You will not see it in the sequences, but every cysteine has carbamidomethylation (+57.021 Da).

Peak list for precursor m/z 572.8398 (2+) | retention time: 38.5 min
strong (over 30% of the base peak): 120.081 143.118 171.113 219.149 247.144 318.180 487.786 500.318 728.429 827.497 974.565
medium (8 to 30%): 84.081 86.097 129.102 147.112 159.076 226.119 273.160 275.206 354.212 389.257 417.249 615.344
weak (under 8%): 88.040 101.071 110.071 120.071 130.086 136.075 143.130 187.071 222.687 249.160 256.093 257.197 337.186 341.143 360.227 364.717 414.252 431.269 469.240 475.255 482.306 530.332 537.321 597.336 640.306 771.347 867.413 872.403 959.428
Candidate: AVFVIDPQKK
How sure: secure
Molecular formula: C54H89N13O14 | Error: -0.1 ppm | Explained intensity: 92% | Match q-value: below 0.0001 | Precursor neutral mass: 1143.665 Da
Fragment ions: 84.08 = immonium K-NH3, 86.10 = immonium L/I, 88.04 = immonium D, 101.07 = immonium Q, 120.08 = immonium F, 129.10 = y1-H2O, 130.09 = y1-NH3, 143.12 = a2, 147.11 = y1, 171.11 = b2, 219.15 = int. VF-CO, 226.12 = int. PQ, 247.14 = int. VF, 257.20 = y2-H2O, 275.21 = y2, 318.18 = b3, 341.14 = int. DPQ, 354.21 = int. PQK, 360.23 = int. FVI, 364.72 = y6²⁺, 389.26 = a4, 414.25 = y7²⁺, 417.25 = b4, 469.24 = int. DPQK, 475.26 = int. FVID, 482.31 = y4-H2O, 487.79 = y8²⁺, 500.32 = y4, 530.33 = b5, 537.32 = y9²⁺, 597.34 = y5-H2O, 615.34 = y5, 728.43 = y6, 827.50 = y7, 974.57 = y8

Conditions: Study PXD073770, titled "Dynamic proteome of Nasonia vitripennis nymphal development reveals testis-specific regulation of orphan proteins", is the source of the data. The biological source of the sample is Nasonia vitripennis. Digestion: trypsin. MS used: Q Exactive HF.